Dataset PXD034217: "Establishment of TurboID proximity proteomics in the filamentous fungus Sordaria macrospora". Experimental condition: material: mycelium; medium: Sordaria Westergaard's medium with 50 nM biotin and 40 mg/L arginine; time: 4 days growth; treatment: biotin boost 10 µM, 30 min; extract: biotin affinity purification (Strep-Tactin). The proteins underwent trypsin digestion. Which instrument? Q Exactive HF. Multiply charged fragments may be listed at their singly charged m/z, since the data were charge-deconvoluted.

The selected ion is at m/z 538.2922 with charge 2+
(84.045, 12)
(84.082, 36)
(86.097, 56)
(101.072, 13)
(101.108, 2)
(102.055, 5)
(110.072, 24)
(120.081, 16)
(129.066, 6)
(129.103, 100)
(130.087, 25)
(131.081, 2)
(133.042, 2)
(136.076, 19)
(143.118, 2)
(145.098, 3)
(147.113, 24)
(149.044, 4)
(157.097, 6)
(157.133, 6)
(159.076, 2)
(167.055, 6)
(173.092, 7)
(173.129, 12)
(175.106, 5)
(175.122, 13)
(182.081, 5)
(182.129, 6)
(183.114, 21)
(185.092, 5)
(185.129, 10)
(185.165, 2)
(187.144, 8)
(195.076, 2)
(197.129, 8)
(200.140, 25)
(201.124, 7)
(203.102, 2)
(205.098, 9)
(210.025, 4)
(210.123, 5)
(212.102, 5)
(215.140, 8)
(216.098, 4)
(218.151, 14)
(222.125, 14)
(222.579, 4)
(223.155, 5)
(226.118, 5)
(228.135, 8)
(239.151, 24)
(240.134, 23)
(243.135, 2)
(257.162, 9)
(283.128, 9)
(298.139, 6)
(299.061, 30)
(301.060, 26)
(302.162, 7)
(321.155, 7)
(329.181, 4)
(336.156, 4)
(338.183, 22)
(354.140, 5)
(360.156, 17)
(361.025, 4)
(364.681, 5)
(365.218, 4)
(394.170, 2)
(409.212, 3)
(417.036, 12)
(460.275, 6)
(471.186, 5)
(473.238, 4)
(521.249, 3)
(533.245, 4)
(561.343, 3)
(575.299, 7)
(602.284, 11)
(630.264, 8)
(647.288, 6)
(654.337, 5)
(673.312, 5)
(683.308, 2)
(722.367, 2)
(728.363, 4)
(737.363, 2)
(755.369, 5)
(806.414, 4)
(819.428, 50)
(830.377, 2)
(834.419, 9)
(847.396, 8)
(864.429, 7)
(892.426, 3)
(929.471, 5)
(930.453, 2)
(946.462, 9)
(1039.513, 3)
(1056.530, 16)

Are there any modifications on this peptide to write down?
No, nothing to report.

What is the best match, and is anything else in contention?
{"KQPFDLEAK": "99%"}

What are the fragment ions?
147.113 (y1), 218.151 (y2), 460.275 (y4), 575.299 (y5), 722.367 (y6), 819.428 (y7), 257.162 (b2), 929.471 (b8), 129.103 (y1-H2O), 130.087 (y1-NH3), 200.140 (y2-H2O), 201.124 (y2-NH3), 329.181 (y3-H2O), 222.125 (y4-NH3++), 930.453 (y8-NH3), 239.151 (b2-H2O), 240.134 (b2-NH3), 101.108 (a1), 360.156 (PFD internal), 473.238 (PFDL internal), 602.284 (PFDLE internal), 84.045 (immonium E-H2O), 84.082 (immonium K-NH3), 86.097 (immonium L/I), 101.072 (immonium Q), 102.055 (immonium E), 120.081 (immonium F)